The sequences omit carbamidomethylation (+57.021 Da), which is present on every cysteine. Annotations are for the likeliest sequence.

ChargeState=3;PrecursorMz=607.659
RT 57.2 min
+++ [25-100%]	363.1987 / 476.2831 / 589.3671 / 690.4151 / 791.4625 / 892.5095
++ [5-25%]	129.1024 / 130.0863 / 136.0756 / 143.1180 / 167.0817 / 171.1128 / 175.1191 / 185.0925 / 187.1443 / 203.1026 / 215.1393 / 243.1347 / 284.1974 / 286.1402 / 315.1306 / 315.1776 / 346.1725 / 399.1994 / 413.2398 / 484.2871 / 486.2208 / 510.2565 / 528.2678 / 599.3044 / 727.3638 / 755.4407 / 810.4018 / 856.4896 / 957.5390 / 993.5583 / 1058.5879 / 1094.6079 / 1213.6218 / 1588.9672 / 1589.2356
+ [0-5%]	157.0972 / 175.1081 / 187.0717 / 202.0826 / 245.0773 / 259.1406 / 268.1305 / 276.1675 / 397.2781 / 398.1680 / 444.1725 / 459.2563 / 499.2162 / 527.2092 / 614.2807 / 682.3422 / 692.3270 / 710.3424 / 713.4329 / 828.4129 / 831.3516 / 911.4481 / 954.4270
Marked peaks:
143.12  a_2
171.11  b_2
175.11  int(TT-CO)
175.12  y_1
185.09  int(TT-H2O)
187.07  int(DA)
187.14  int(TI-CO)
203.10  int(TT)
215.14  int(TI)
243.13  int(IE)
245.08  int(ED)
259.14  y_2-NH3
276.17  y_2
284.20  b_3
315.13  int(DAQ)
346.17  y_3-NH3
363.20  y_3
413.24  b_4
444.17  int(EDAQ)
459.26  y_4-NH3
476.28  y_4
510.26  b_5-H2O
528.27  b_5
589.37  y_5
599.30  b_6
690.42  y_6
710.34  b_7-NH3
727.36  b_7
791.46  y_7
810.40  b_8-H2O
828.41  b_8
892.51  y_8
911.45  b_9-H2O
993.56  y_9
1094.61  y_10
Call: LGIEDAQTTTTTILSTR
Confidence in the match: confident, 99%
Modifications: none
Bonds covered: 15 of 16
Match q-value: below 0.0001
Organism: Schistosoma mansoni
Observed mass: 1819.955 Da

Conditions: Species: Schistosoma mansoni. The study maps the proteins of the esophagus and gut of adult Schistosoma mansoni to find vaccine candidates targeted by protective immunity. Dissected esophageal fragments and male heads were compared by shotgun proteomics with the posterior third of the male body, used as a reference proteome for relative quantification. Sample conditions: material: esophageal fragment; time: adult, 45 days after mouse infection. Proteins were digested with trypsin.